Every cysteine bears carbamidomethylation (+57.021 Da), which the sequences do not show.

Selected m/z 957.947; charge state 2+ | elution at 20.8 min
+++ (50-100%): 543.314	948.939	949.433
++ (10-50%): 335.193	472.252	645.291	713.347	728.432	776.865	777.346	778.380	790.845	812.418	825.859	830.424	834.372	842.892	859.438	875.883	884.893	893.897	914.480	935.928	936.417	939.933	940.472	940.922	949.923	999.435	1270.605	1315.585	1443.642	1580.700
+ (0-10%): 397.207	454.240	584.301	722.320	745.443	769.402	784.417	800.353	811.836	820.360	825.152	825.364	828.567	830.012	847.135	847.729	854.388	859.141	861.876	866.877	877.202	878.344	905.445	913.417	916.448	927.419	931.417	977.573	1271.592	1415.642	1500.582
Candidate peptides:
- TEEERPQETTNQHSTK | 99%
Mods: none
Species: Homo sapiens
Measured neutral mass: 1913.879 Da
Stretches of unproven order: T1-E2, E4-R5, P6-E8, T9-N11
Fragment matches: y3 = 335.19, y4-H2O = 454.24, y4 = 472.25, b5 = 645.29, b12++ = 722.32, y13++ = 778.38, b13++ = 790.85, b14-H2O++ = 825.36, b14-NH3++ = 825.86, b14++ = 834.37, y14++ = 842.89, b15-H2O++ = 875.88, b15++ = 884.89, y8 = 916.45, parent-H2O++ = 948.94, parent-NH3++ = 949.43, b8 = 999.44, y11 = 1270.61, b11 = 1315.59, a12 = 1415.64, b12 = 1443.64, b13 = 1580.70

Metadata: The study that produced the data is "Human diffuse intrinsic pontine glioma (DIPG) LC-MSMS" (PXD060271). The analysed material came from Homo sapiens. Recorded for this sample: material: cells; extract: anti-Flag immunoprecipitation. Enzyme used for proteolysis: trypsin. Acquisition details: instrument Q Exactive HF, fragmentation HCD.